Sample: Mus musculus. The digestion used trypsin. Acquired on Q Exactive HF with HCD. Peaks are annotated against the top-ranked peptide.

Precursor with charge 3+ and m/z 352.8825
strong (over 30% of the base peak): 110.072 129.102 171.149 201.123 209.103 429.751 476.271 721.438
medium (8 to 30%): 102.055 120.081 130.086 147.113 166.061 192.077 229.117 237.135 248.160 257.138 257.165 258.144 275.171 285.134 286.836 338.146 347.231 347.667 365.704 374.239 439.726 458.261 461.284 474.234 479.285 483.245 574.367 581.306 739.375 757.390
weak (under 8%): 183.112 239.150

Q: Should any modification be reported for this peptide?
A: No modification to report.

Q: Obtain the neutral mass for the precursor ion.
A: In daltons, 1055.626, from (m/z − 1.00728) × 3.

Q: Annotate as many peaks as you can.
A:
147.113 → y1 +K
248.160 → y2 +T
461.284 → y4 +GR
574.367 → y5 +L
721.438 → y6 +F
429.751 → y7 2+ +H
286.836 → y7 3+
479.285 → y8 2+ +V
129.102 → y1-H2O
130.086 → y1-NH3
171.149 → a2
110.072 → immonium H
120.081 → immonium F

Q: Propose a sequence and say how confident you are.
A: VVHFLGRTK
Confidence: 99%